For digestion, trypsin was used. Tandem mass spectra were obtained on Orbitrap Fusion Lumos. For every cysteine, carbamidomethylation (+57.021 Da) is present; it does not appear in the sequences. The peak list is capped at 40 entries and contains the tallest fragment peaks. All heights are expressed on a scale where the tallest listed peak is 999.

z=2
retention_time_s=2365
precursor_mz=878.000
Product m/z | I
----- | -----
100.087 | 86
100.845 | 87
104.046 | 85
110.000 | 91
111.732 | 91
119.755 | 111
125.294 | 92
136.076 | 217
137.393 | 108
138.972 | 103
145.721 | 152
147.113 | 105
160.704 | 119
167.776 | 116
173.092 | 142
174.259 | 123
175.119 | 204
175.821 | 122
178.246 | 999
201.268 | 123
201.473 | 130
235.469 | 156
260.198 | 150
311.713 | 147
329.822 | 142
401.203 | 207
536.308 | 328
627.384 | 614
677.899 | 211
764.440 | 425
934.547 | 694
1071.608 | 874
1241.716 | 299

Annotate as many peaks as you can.
175.119 is y1 +R | 627.384 is y5 | 764.440 is y6 +H | 934.547 is y8 +GL | 1071.608 is y9 +H | 536.308 is y9 2+ | 1241.716 is y11 +GI | 677.899 is y12 2+ +L | 173.092 is b2 +TA | 401.203 is b4 +ID

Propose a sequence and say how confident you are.
* TAIDLGIHGLHPELIR [0.99]

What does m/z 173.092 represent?
The signal at m/z 173.092 is annotated b2: the first 2 residues (TA), charge 1+.

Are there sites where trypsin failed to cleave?
Missed cleavages: none.

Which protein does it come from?
Ribonuclease Y (rny, A0A2M8TSH2), residues 298 to 313.

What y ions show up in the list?
y1, y5, y6, y8, y9, y11 and y12.